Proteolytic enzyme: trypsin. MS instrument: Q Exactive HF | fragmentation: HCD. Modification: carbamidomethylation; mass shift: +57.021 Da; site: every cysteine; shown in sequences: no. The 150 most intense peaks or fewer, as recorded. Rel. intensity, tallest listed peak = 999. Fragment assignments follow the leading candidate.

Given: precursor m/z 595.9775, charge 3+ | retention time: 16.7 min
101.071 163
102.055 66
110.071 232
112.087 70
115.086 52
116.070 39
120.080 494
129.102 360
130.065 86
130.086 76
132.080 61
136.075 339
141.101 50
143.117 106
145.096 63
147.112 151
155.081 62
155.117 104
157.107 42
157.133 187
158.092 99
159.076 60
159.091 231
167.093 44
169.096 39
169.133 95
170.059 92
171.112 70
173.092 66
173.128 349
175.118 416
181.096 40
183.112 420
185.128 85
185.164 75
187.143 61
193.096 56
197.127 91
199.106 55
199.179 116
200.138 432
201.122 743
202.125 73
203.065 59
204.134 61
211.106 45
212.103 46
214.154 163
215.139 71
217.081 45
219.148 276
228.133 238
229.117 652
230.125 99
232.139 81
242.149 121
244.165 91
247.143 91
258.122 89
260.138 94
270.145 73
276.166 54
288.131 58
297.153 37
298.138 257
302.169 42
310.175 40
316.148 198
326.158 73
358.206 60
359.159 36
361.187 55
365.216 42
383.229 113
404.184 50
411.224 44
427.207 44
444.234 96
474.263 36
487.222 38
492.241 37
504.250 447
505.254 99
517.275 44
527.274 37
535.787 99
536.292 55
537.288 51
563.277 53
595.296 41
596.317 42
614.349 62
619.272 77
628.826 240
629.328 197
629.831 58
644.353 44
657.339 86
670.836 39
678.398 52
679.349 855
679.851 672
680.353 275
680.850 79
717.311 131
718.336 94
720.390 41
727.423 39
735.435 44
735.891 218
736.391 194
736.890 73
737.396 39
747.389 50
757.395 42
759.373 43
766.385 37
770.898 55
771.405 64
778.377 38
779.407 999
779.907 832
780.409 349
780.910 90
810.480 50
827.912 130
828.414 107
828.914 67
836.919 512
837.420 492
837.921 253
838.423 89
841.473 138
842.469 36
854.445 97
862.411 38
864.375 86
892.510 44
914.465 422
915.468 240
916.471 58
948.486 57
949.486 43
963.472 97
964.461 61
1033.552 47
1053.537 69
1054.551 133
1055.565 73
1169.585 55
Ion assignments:
| m/z | ion |
|---|---|
| 175.118 | y1 +R |
| 276.166 | y2 +T |
| 504.250 | y4 +NN |
| 619.272 | y5 +D |
| 914.465 | y8 +PVV |
| 535.787 | y9 2+ +R |
| 628.826 | y10 2+ +W |
| 679.349 | y11 2+ +T |
| 735.891 | y12 2+ +I |
| 779.407 | y13 2+ +S |
| 836.919 | y14 2+ +D |
| 229.117 | b2 +LD |
| 316.148 | b3 +S |
| 157.107 | y1-H2O |
| 158.092 | y1-NH3 |
| 487.222 | y4-NH3 |
| 1053.537 | y9-NH3 |
| 527.274 | y9-NH3 2+ |
| 670.836 | y11-NH3 2+ |
| 770.898 | y13-NH3 2+ |
| 827.912 | y14-H2O 2+ |
| 211.106 | b2-H2O |
| 298.138 | b3-H2O |
| 411.224 | b4-H2O |
| 854.445 | b7-H2O |
| 201.122 | a2 |
| 169.133 | PV-CO internal |
| 187.143 | IT-CO internal |
| 197.127 | PV internal |
| 203.065 | DS internal |
| 215.139 | IT internal |
| 260.138 | TW-CO internal |
| 288.131 | TW internal |
| 302.169 | SIT internal |
| 444.234 | TWR internal |
| 112.087 | imm. R-NH3 |
| 159.091 | imm. W |
| 202.125 | a2 iso1 |
| 505.254 | y4 iso1 |
| 536.292 | y9 2+ iso1 |
| 629.328 | y10 2+ iso1 |
| 629.831 | y10 2+ iso2 |
| 679.851 | y11 2+ iso1 |
| 680.353 | y11 2+ iso2 |
| 680.850 | y11 2+ iso3 |
| 736.391 | y12 2+ iso1 |
| 736.890 | y12 2+ iso2 |
| 737.396 | y12 2+ iso3 |
| 771.405 | y13-NH3 2+ iso1 |
| 779.907 | y13 2+ iso1 |
| 780.409 | y13 2+ iso2 |
| 780.910 | y13 2+ iso3 |
| 828.414 | y14-H2O 2+ iso1 |
| 828.914 | y14-H2O 2+ iso2 |
| 837.420 | y14 2+ iso1 |
| 837.921 | y14 2+ iso2 |
| 838.423 | y14 2+ iso3 |
| 915.468 | y8 iso1 |
| 916.471 | y8 iso2 |
Best match: LDSITWRPVVDNNTR
Reliability: confident, 99%
Chemical formula: C77H124N24O25
Monoisotopic mass: 1784.9169 Da
Mass error: -3.5 ppm
Intensity explained: 58%
Backbone bonds with an ion: 11 of 14
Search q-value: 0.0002
Order not fixed by the main ion series: P8-V10